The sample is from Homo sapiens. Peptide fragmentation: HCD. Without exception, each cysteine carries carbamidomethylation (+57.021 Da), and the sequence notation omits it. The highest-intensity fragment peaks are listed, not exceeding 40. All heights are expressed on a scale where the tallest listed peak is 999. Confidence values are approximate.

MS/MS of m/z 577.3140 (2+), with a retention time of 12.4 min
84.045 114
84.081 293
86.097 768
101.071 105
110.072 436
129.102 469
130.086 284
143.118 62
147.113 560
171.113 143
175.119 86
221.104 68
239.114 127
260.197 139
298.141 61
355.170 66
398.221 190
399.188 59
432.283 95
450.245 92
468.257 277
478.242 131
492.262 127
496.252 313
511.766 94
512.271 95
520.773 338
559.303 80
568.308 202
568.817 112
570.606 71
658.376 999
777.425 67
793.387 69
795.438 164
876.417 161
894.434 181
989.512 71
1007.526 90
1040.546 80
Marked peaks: 147.11 y1 +K, 260.20 y2 +L, 432.28 y4 +AT, 658.38 y6 +PE, 795.44 y7 +H, 398.22 y7(2+), 492.26 y9(2+) +ST, 1040.55 y10 +G, 520.77 y10(2+), 171.11 b2 +LG, 496.25 b5 +STH, 793.39 b8 +PEA, 894.43 b9 +T, 1007.53 b10 +L, 129.10 y1-H2O, 130.09 y1-NH3, 777.43 y7-H2O, 511.77 y10-H2O(2+), 478.24 b5-H2O, 876.42 b9-H2O, 989.51 b10-H2O, 143.12 a2, 468.26 a5, 568.31 precursor-H2O(2+), 221.10 internal TH-H2O, 239.11 internal TH, 298.14 internal PEA, 399.19 internal PEAT, 512.27 internal PEATL, 84.05 imm. E-H2O, 84.08 imm. K-NH3, 86.10 imm. L/I, 110.07 imm. H
Best candidate: LGSTHPEATLK
Reliability: 99%
Modifications: none | Theoretical neutral mass: 1152.6139 Da | Precursor error: -0.4 ppm | Share of listed intensity explained: 92% | Backbone bonds with an ion: 8 of 10 | Protein's organism: Homo sapiens | Order not fixed by the main ion series: S3-T4, P6-E7